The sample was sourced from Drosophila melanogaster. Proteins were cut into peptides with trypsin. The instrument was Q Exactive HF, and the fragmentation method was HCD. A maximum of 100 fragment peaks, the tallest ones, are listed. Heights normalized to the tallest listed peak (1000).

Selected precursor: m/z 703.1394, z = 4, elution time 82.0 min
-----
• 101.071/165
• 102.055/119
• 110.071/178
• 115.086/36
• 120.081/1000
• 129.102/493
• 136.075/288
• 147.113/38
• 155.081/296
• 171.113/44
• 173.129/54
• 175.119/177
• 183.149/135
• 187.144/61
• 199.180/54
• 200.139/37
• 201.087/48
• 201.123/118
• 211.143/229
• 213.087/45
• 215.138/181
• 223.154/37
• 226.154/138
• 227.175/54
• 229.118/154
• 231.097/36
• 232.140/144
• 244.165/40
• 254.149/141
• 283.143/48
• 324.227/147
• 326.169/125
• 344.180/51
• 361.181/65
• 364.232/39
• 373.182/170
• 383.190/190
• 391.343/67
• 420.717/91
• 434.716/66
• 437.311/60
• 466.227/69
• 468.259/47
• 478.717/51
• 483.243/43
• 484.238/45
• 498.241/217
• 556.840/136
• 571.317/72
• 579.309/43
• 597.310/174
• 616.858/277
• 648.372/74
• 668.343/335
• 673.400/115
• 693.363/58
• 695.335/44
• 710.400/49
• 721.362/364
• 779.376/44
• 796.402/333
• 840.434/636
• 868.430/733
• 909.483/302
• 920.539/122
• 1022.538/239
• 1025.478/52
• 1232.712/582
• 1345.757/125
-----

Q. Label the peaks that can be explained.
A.
175.12 → y1
232.14 → y2
361.18 → y3
498.24 → y4
597.31 → y5
668.34 → y6
796.40 → y7
909.48 → y8
1232.71 → y11
616.86 → y11^2
673.40 → y12^2
373.18 → b3
721.36 → b7
868.43 → b8
434.72 → b8^2
483.24 → b9^2
779.38 → y7-NH3
693.36 → a7
840.43 → a8
155.08 → PG internal
171.11 → AV internal
183.15 → LP-CO internal
187.14 → TI-CO internal
199.18 → IL-CO internal
201.12 → VE-CO internal
211.14 → LP internal
213.09 → ET-H2O internal
215.14 → TI internal
227.18 → IL internal
229.12 → VE internal
231.10 → ET internal
254.15 → PGV internal
324.23 → ILP internal
326.17 → ETI-H2O internal
344.18 → ETI internal
383.19 → PGVE internal
437.31 → ILPL internal
484.24 → PGVET internal
101.07 → immonium Q
102.06 → immonium E
110.07 → immonium H
120.08 → immonium F

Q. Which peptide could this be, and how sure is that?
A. SERPPPGFPGVETILPLLLQAVHEGR [high]